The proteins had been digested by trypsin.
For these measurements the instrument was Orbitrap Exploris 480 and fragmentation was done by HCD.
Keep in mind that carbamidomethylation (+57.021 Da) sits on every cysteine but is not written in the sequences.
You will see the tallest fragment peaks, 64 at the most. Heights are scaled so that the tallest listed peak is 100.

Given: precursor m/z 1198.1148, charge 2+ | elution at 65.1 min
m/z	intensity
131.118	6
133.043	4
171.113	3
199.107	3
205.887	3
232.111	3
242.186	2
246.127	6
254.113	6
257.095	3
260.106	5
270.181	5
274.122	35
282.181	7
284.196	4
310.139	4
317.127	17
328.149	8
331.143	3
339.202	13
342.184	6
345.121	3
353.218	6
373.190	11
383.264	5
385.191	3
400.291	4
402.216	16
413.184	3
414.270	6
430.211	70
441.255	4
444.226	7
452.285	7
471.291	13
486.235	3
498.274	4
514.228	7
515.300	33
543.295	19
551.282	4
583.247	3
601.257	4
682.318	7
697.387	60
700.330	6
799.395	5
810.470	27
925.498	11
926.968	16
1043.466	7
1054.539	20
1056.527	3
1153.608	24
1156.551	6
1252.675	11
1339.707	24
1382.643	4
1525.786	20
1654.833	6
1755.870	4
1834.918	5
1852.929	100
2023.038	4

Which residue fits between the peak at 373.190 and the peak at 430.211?
The two peaks differ by 57.021; this matches glycine (G), residue mass 57.021.

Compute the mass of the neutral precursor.
2394.215 Da, i.e. (m/z − 1.00728) × 2.

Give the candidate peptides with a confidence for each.
LCVGIPTEWSVVEDLPEGPAVK, 0.99

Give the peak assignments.
y17+ = 1852.929 | b4+ = 430.211 | y7+ = 697.387 | b2+ = 274.122 | a5+ = 515.300 | y8+ = 810.470 | y11+ = 1153.608 | y13+ = 1339.707 | y10+ = 1054.539 | y14+ = 1525.786 | b5+ = 543.295 | internal-CVG = 317.127 | y17++ = 926.968 | a4+ = 402.216 | y5+ = 471.291 | y9+ = 925.498 | b3+ = 373.190 | y12+ = 1252.675 | internal-PTE = 328.149 | internal-PTEW = 514.228 | internal-PTEWSV = 700.330 | y4+ = 414.270 | y15+ = 1654.833 | a2+ = 246.127 | internal-VGI = 270.181 | y17-H2O+ = 1834.918 | internal-CV = 260.106 | internal-PEGPAV = 551.282 | internal-PTEWS = 601.257 | y16+ = 1755.870 | imm. C(cam) = 133.043 | internal-PTE-H2O = 310.139 | y19+ = 2023.038 | internal-CV-CO = 232.111 | internal-PT = 199.107 | internal-GI = 171.113